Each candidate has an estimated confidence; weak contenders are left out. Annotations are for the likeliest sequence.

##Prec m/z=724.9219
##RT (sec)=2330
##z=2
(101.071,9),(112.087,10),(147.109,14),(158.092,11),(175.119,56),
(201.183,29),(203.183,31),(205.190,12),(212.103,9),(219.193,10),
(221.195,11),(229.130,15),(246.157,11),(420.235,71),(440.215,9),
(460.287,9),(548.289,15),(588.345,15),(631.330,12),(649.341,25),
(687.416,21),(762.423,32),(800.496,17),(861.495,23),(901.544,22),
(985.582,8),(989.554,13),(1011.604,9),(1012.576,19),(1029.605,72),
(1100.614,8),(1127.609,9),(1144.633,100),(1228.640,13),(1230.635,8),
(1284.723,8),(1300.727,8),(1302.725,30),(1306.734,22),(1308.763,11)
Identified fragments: y1 175.119; y2 246.157; y4 460.287; y5 588.345; y6 687.416; y7 800.496; y8 901.544; y9 1029.605; b1 420.235; b2 548.289; b3 649.341; b4 762.423; b5 861.495; b6 989.554; y1-NH3 158.092; y2-NH3 229.130; y9-H2O 1011.604; y9-NH3 1012.576; b3-H2O 631.330; imm. Q 101.071; imm. R-NH3 112.087
Possible peptides:
* [iTRAQ8plex]-DQTLVQTIAR: firm, 99%
Modifications: an iTRAQ 8-plex tag on the N-terminus; Theoretical neutral mass: 1447.8301 Da; Share of listed intensity explained: 58%; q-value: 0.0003; Residues the ladder does not order: T7-I8

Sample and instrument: The sample was sourced from Capra hircus. The sample: strain: Anhui white goat; material: ovary; itraq mix: prepubertal and pubertal ovaries. The digesting enzyme was trypsin. Spectrometer: Q Exactive HF.